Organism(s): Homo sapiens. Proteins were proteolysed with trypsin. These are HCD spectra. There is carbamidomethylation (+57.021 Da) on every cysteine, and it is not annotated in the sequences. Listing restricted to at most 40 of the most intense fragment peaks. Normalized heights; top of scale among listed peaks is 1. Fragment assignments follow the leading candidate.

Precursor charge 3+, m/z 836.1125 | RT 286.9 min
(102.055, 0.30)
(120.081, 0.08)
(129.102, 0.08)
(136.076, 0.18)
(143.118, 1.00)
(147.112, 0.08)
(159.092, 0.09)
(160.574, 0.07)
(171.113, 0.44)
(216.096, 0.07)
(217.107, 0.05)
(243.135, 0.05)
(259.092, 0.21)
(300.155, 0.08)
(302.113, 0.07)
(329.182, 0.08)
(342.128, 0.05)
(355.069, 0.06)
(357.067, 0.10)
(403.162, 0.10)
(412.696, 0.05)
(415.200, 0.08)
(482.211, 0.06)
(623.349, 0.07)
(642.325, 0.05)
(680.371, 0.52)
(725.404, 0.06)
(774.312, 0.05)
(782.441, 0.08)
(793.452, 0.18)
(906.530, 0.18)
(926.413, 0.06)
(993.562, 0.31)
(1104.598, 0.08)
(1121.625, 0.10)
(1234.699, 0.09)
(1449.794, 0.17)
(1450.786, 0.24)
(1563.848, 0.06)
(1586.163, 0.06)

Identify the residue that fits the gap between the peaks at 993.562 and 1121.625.
The distance between the peaks is 128.063, which fits the residue mass of glutamine (Q), 128.059.

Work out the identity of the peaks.
| m/z | ion |
|---|---|
| 102.055 | immonium E |
| 129.102 | y1-H2O |
| 143.118 | a2 |
| 147.112 | y1 |
| 159.092 | immonium W |
| 171.113 | b2 |
| 216.096 | int. SQ |
| 243.135 | int. LE |
| 259.092 | int. EE |
| 300.155 | b3 |
| 302.113 | int. WD |
| 329.182 | int. LSQ |
| 403.162 | int. TWD |
| 623.349 | y5 |
| 680.371 | y6 |
| 725.404 | y13 2+ |
| 793.452 | y7 |
| 906.530 | y8 |
| 926.413 | b8-H2O |
| 993.562 | y9 |
| 1104.598 | y10-NH3 |
| 1121.625 | y10 |
| 1234.699 | y11 |
| 1449.794 | y13 |
| 1450.786 | y13 13C |

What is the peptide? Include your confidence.
GLEETWDLLSQLQSLLGPHLEK [99%]

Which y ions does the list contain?
y1, y5, y6, y7, y8, y9, y10, y11 and y13.

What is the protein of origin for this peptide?
Spermatogenesis-associated protein 31C1 (SPATA31C1, P0DKV0), residues 102 to 123; the same sequence is also encoded elsewhere (other genes: 1).